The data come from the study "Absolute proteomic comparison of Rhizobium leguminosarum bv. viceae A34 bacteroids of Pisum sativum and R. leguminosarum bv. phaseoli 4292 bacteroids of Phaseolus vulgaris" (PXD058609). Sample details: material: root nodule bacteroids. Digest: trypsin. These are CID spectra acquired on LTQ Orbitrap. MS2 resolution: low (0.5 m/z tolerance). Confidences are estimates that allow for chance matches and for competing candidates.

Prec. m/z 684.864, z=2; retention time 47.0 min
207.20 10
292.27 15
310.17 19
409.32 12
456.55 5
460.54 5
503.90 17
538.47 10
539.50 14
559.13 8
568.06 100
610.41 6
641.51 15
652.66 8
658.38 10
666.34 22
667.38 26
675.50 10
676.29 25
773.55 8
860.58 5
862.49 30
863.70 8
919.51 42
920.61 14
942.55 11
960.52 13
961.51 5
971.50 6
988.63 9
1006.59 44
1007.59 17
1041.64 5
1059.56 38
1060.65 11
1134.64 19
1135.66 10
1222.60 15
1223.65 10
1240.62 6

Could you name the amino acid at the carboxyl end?
Lysine, written K.

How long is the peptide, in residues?
Peptide length = 13 residues.

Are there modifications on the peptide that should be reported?
Negative.

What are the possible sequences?
1) SFGASGPVKEVYK | 99%

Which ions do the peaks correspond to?
a2+: 207.20
b3+ or y2-H2O+: 292.27
y2+: 310.17
y3+: 409.32
y8++: 460.54
y9++: 503.90
y4+: 538.47
y10++: 539.50
y11++: 568.06
y12++: 641.51
y5+: 666.34
y7+: 862.49
y8+: 919.51
y8+ isotope: 920.61
b10-H2O+: 942.55
b10+: 960.52
b10+ isotope: 961.51
y9-H2O+: 988.63
y9+: 1006.59
y9+ isotope: 1007.59
b11-H2O+: 1041.64
b11+: 1059.56
b11+ isotope: 1060.65
y11+: 1134.64
y11+ isotope: 1135.66
b12+: 1222.60
b12+ isotope: 1223.65